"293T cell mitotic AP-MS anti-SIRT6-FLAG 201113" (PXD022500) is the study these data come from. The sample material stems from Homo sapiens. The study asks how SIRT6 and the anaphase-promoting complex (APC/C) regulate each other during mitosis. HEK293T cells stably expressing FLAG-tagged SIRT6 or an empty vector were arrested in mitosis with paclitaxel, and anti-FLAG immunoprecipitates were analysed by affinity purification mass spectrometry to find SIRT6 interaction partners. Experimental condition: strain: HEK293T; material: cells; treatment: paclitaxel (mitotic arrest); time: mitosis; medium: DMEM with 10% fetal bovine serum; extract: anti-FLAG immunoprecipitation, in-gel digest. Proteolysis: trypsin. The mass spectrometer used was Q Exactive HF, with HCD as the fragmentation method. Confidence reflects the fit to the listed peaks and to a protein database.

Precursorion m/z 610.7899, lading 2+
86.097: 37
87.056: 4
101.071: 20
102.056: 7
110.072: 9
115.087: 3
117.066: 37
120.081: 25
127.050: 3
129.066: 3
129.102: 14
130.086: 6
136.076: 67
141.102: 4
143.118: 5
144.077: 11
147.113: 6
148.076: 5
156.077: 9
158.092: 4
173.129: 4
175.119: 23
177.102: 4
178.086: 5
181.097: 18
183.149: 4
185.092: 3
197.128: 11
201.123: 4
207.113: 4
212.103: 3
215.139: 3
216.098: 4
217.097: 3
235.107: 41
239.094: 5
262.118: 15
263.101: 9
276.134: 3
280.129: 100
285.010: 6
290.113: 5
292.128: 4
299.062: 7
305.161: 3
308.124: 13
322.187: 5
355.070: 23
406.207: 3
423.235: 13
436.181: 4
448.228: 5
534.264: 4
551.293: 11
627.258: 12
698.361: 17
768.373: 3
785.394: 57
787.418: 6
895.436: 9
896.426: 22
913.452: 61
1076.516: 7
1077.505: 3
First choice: [+57.0215]-SYQSFQTFR
Certainty: 0.85
PTMs: carbamidomethylation on the N-terminus | Formula: C55H77N15O17 | Calculated mass: 1219.5622 Da | Bond coverage: 8 of 8 | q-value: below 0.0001 | Protein: General transcription factor 3C polypeptide 1 (GTF3C1, Q12789) | Taxon: Homo sapiens | Measured neutral mass: 1219.565 Da
Fragment assignments:
ion	m/z
y(1)	175.119
y(2)	322.187
y(3)	423.235
y(4)	551.293
y(5)	698.361
y(6)	785.394
y(7)	913.452
y(8)	1076.516
b(2)	308.124
b(3)	436.181
y(1)-NH3	158.092
y(2)-NH3	305.161
y(3)-NH3	406.207
y(4)-NH3	534.264
y(6)-NH3	768.373
y(7)-H2O	895.436
y(7)-NH3	896.426
y(7)-H2O(2+)	448.228
b(2)-H2O	290.113
a(1)	117.066
a(2)	280.129
internal SF-CO	207.113
internal QS	216.098
internal SF-H2O	217.097
internal SF	235.107
internal FQ	276.134
internal YQ	292.128
Imm-Q	101.071
Imm-F	120.081
Imm-Y	136.076